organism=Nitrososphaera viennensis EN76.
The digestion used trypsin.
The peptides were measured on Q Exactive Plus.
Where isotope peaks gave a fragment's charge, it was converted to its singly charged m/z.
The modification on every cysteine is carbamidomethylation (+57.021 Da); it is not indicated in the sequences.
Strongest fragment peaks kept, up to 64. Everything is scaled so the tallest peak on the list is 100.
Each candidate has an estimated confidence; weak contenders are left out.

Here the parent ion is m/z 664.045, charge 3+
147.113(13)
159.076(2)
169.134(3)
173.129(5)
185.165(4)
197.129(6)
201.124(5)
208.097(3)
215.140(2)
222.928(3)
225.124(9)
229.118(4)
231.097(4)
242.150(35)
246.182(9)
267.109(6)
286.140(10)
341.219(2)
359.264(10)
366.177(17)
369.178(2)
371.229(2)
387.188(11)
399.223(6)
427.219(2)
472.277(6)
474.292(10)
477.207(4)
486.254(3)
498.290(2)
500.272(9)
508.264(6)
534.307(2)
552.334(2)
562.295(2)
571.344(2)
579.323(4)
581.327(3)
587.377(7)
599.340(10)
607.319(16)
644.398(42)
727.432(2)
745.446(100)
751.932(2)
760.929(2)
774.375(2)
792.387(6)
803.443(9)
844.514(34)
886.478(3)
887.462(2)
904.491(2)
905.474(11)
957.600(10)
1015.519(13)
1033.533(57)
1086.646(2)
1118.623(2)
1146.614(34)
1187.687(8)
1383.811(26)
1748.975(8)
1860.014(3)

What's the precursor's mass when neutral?
1989.113 Da, the result of (m/z minus 1.00728) times 3.

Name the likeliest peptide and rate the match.
LQVEHPVTELVTGLDLVK 0.99

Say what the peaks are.
147.113	y1
246.182	y2
359.264	y3
474.292	y4
587.377	y5
644.398	y6
745.446	y7
844.514	y8
957.600	y9
1086.646	y10
1187.687	y11
1383.811	y13
1748.975	y16
242.150	b2
341.219	b3
607.319	b5
803.443	b7
904.491	b8
1033.533	b9
1146.614	b10
727.432	y7-H2O
751.932	y14-H2O 2+
1860.014	y17-NH3
225.124	b2-NH3
886.478	b8-H2O
887.462	b8-NH3
1015.519	b9-H2O
508.264	b9-H2O 2+
579.323	a5
1118.623	a10
159.076	internal TG
169.134	internal PV-CO
173.129	internal VT-CO
197.129	internal PV
201.124	internal VT
229.118	internal VE
231.097	internal TE
267.109	internal EH
286.140	internal GLD
366.177	internal VEH
371.229	internal LVTG
387.188	internal TGLD
399.223	internal GLDL
427.219	internal PVTE